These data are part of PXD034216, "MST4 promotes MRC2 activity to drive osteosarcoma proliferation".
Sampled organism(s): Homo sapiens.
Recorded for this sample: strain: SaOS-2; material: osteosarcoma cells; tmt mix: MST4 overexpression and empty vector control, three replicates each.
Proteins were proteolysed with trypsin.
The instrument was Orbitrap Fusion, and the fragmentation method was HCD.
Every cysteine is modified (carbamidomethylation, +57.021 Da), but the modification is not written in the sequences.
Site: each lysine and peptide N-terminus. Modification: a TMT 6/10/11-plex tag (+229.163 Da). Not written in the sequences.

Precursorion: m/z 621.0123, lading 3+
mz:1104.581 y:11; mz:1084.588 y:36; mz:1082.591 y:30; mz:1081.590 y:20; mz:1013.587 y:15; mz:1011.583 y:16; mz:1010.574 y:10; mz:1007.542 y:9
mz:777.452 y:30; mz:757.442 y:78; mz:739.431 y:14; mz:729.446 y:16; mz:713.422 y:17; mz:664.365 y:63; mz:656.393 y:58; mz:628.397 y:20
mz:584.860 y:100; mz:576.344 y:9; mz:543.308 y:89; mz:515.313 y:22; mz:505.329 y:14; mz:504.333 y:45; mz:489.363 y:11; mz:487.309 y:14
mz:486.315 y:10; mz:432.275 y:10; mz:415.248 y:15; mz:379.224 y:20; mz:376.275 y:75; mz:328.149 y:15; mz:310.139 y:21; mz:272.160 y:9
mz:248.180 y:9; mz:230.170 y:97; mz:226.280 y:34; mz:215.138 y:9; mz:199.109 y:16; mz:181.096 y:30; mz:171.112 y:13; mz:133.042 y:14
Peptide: QGQITPTELCQK
Confidence in the match: 99%
Competing matches: none in contention
Modifications: only the fixed ones
Elemental formula: C74[13C]8H139N19[15N]2O25S
Calculated monoisotopic mass: 1860.0181 Da
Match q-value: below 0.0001
Protein match: Glutamyl-tRNA(Gln) amidotransferase subunit A, mitochondrial (QRSL1, Q9H0R6)
Species: Homo sapiens
Neutral mass: 1860.015 Da
Order taken from the database: Q1-G2, T7-E8
Interpreted peaks: intact tag 230.170 | b3 543.308 | b5 757.442 | y1 376.275 | y3 664.365 | b4 656.393 | y2 504.333 | b8 1084.588 | int(TP-18) 181.096 | y4 777.452 | a3 515.313 | int(PTE-18) 310.139 | a4 628.397 | int(TP) 199.109 | a5 729.446 | b2 415.248 | int(PTE) 328.149 | y2-17 487.309 | b5-18 739.431 | immonium C(cam) 133.042 | int(TP-28) 171.112 | y7 1104.581 | int(IT) 215.138 | y6 1007.542